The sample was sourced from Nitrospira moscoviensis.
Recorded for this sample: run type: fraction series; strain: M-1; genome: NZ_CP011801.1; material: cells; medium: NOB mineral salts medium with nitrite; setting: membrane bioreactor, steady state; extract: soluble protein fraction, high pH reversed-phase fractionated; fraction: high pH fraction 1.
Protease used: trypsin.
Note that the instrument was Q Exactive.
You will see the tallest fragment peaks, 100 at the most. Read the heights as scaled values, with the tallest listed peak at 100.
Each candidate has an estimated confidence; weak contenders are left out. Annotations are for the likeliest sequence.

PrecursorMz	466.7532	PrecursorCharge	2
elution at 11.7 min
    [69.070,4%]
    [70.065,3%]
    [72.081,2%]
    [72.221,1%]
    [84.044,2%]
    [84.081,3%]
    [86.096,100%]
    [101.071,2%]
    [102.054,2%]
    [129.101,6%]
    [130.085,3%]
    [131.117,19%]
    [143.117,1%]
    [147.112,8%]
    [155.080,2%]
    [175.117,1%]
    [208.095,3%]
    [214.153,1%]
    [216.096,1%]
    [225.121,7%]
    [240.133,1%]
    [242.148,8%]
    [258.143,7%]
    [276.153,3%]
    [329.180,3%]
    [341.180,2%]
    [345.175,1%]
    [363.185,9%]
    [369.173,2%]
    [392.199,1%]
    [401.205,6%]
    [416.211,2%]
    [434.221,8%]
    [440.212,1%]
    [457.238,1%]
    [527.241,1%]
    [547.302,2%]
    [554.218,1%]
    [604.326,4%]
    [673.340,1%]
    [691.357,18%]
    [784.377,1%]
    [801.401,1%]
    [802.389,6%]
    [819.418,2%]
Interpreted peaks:
147.112: y1
276.153: y2
363.185: y3
434.221: y4
547.302: y5
604.326: y6
691.357: y7
819.418: y8
242.148: b2
329.180: b3
129.101: y1-H2O
130.085: y1-NH3
258.143: y2-H2O
345.175: y3-H2O
416.211: y4-H2O
673.340: y7-H2O
801.401: y8-H2O
802.389: y8-NH3
401.205: y8-H2O(2+)
225.121: b2-NH3
369.173: b4-NH3
214.153: a2
216.096: int(QS)
84.044: imm. E-H2O
84.081: imm. K-NH3
86.096: imm. L/I
101.071: imm. Q
102.054: imm. E
Best hit: IQSGLASEK
Certainty: very high, 99%
Modifications: none
Calculated mass: 931.4975 Da
Explained intensity: 82%
Backbone bonds with an ion: 8 of 8
Protein match: Nucleotide-binding protein NITMOv2_0611 (NITMOv2_0611, A0A0K2G8W6)
Protein positions: 101-109
Neutral mass: 931.492 Da
Order not shown by the fragments: none